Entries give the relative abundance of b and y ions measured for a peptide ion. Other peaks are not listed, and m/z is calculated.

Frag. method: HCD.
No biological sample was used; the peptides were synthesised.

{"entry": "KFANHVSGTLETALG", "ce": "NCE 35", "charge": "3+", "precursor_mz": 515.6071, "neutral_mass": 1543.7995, "peak_mz": [189.12, 471.74, 528.29, 592.81, 643.33, 942.48, 697.38, 598.31, 635.33, 784.41, 1055.56, 678.85, 349.19, 421.22, 461.25, 1184.61, 276.17, 299.66, 347.21], "i": [100, 93, 76, 76, 43, 29, 25, 21, 18, 12, 12, 10, 9, 9, 9, 6, 4, 3, 3], "ion": ["y2", "b9(2+)", "b10(2+)", "b11(2+)", "b12(2+)", "b9", "b6", "b5", "y13(2+)", "b7", "b10", "b13(2+)", "b6(2+)", "b8(2+)", "b4", "b11", "b2", "b5(2+)", "b3"]}

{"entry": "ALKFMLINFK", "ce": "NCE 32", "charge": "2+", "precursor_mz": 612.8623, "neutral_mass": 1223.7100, "peak_mz": [912.50, 765.43, 520.80, 521.31, 408.22, 1040.60, 634.39, 460.29, 147.11, 294.18, 185.13, 313.22, 577.34, 704.42, 817.50, 931.54, 1078.61], "i": [100, 51, 46, 46, 32, 28, 26, 19, 18, 16, 8, 6, 6, 6, 5, 3, 2], "ion": ["y7", "y6", "y8(2+)", "y4", "y3", "y8", "y5", "b4", "y1", "y2", "b2", "b3", "y9(2+)", "b6", "b7", "b8", "b9"]}

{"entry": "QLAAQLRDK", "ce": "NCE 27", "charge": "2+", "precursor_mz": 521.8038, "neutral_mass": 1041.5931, "peak_mz": [801.46, 730.42, 242.15, 512.28, 401.23, 531.32, 659.38, 448.75, 147.11, 313.19, 418.24, 365.71, 457.77, 914.54, 896.49, 262.14, 384.22, 781.47, 330.20], "i": [100, 35, 30, 28, 24, 24, 24, 20, 19, 15, 14, 13, 12, 8, 7, 6, 6, 3, 2], "ion": ["y7", "y6", "b2", "b5", "y7(2+)", "y4", "y5", "b8(2+)", "y1", "b3", "y3", "y6(2+)", "y8(2+)", "y8", "b8", "y2", "b4", "b7", "y5(2+)"]}

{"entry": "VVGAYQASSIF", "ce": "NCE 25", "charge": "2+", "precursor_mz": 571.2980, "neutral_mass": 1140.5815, "peak_mz": [166.09, 976.51, 863.43, 279.17, 689.36, 199.14, 618.32, 327.20, 776.39, 490.27, 256.17, 366.20], "i": [100, 47, 10, 8, 8, 7, 6, 5, 3, 2, 1, 1], "ion": ["y1", "b10", "b9", "y2", "b7", "b2", "b6", "b4", "b8", "b5", "b3", "y3"]}

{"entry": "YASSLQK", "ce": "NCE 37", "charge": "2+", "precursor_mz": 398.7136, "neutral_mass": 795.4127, "peak_mz": [275.17, 147.11, 562.32, 633.36, 235.11, 388.26, 475.29, 322.14], "i": [100, 90, 82, 76, 60, 40, 36, 6], "ion": ["y2", "y1", "y5", "y6", "b2", "y3", "y4", "b3"]}

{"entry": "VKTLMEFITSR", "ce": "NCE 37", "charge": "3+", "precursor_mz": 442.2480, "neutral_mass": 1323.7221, "peak_mz": [363.20, 476.28, 175.12, 623.35, 262.15, 752.39, 228.17, 329.22, 702.39, 883.43, 442.30, 573.34, 996.52], "i": [100, 50, 35, 33, 18, 12, 6, 4, 4, 4, 1, 1, 1], "ion": ["y3", "y4", "y1", "y5", "y2", "y6", "b2", "b3", "b6", "y7", "b4", "b5", "y8"]}